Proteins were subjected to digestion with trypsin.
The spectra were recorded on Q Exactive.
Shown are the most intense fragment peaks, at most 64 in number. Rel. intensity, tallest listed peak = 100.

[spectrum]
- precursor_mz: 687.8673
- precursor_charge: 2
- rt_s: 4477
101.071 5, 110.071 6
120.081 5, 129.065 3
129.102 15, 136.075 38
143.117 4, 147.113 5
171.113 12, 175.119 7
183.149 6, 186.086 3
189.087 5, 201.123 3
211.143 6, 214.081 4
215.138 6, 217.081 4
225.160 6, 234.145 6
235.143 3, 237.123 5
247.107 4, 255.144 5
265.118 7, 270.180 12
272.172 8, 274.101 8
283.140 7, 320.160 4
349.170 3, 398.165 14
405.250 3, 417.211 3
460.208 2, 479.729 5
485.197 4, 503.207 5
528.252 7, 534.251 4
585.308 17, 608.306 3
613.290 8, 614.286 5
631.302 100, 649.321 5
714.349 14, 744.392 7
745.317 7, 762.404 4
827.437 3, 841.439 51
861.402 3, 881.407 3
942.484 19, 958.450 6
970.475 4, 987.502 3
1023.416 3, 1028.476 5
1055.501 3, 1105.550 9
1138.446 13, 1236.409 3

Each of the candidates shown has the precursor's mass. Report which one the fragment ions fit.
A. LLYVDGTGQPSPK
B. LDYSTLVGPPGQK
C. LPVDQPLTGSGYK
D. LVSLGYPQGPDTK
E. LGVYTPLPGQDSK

LGVYTPLPGQDSK (E). Ion types: b and y; matched: 2 for A, 1 for B, 2 for C, 1 for D and 11 for E.

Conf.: 99%
Peak identities: 101.07 imm. Q, 129.10 y1-H2O, 136.08 imm. Y, 143.12 a2, 147.11 y1, 171.11 b2, 183.15 internal-PL-CO, 186.09 internal-GQ, 211.14 internal-PL, 234.15 y2, 237.12 internal-YT-CO, 247.11 internal-YT-H2O, 265.12 internal-YT, 270.18 b3, 283.14 internal-PGQ, 320.16 internal-GVY, 349.17 y3, 398.17 internal-PGQD, 485.20 internal-PGQDS, 534.25 y5, 608.31 internal-PLPGQD, 613.29 y6-H2O, 631.30 y6, 744.39 y7, 841.44 y8, 942.48 y9, 1105.55 y10